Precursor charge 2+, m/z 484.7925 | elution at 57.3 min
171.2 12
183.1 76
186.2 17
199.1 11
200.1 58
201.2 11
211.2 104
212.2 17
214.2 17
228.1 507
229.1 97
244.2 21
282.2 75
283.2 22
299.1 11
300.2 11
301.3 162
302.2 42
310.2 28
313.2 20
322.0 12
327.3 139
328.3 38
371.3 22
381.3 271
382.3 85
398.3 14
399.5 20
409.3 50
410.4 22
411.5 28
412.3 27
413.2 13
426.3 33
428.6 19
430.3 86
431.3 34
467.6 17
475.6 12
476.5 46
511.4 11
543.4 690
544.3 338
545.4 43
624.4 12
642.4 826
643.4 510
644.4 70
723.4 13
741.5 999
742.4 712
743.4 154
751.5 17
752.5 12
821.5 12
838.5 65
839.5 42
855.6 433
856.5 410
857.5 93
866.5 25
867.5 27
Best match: LNVVLEGPK, 99%
Mods: none
Chemical formula: C44H77N11O13
Monoisotopic mass: 967.5702 Da
Mass error: +0.2 ppm
Share of listed intensity explained: 55%
Bond coverage: 7 of 8
Precursor neutral mass: 967.570 Da
Termini: one end was not made by the enzyme
Interpreted peaks:
171.2 12 ?
183.1 76 ?
186.2 17 ?
199.1 11 ?
200.1 58 a2
201.2 11 ?
211.2 104 b2-NH3
212.2 17 ?
214.2 17 ?
228.1 507 b2
229.1 97 ?
244.2 21 y2
282.2 75 ?
283.2 22 ?
299.1 11 ?
300.2 11 ?
301.3 162 y3
302.2 42 ?
310.2 28 b3-NH3
313.2 20 ?
322.0 12 ?
327.3 139 b3
328.3 38 ?
371.3 22 y7++
381.3 271 ?
382.3 85 ?
398.3 14 ?
399.5 20 ?
409.3 50 b4-NH3
410.4 22 ?
411.5 28 ?
412.3 27 ?
413.2 13 ?
426.3 33 b4
428.6 19 ?
430.3 86 y4
431.3 34 y4 M+1
467.6 17 ?
475.6 12 ?
476.5 46 ?
511.4 11 ?
543.4 690 y5
544.3 338 ?
545.4 43 ?
624.4 12 ?
642.4 826 y6
643.4 510 ?
644.4 70 ?
723.4 13 ?
741.5 999 y7
742.4 712 ?
743.4 154 ?
751.5 17 ?
752.5 12 ?
821.5 12 ?
838.5 65 y8-NH3
839.5 42 y8-NH3 M+1
855.6 433 y8
856.5 410 ?
857.5 93 ?
866.5 25 ?
867.5 27 ?

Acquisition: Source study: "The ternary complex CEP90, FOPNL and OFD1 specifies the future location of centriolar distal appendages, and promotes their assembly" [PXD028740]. Derived from Homo sapiens. Sample conditions: strain: HEK293 Flp-In T-REx; material: centrosome-nucleus complexes; extract: streptavidin pull-down (BioID). Digest: trypsin. Acquired on Orbitrap Fusion with CID. Low-resolution MS/MS; allow 0.5 m/z on fragment masses.